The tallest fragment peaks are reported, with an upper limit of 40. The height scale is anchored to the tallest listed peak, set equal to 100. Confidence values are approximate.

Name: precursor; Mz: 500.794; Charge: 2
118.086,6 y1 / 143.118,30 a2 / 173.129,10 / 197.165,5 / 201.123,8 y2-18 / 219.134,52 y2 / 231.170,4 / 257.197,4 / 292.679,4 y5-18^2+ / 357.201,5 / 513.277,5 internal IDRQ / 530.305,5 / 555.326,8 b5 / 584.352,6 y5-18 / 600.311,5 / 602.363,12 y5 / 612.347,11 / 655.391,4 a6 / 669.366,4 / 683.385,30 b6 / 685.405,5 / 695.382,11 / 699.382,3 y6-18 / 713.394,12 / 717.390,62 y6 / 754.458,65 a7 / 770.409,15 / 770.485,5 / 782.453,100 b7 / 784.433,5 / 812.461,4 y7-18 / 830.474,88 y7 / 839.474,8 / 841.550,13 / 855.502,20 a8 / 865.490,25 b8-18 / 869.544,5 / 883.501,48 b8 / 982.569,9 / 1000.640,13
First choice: GLIDRQVTV - 0.99
Elemental formula: C43H77N13O14; Monoisotopic mass: 999.5713 Da; Organism: Homo sapiens; Measured neutral mass: 999.573 Da

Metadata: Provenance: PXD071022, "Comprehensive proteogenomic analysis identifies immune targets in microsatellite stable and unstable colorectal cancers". Sample species: Homo sapiens. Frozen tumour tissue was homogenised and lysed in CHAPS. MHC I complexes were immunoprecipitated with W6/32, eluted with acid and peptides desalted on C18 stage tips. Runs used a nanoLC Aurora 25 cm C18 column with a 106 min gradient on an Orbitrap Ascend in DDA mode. Conditions of this sample: material: primary tumor tissue (colon); clinical group: colorectal adenocarcinoma; extract: HLA class I peptides (W6/32 immunoprecipitation). Protease digestion: not performed. The peptides were measured on Orbitrap Ascend.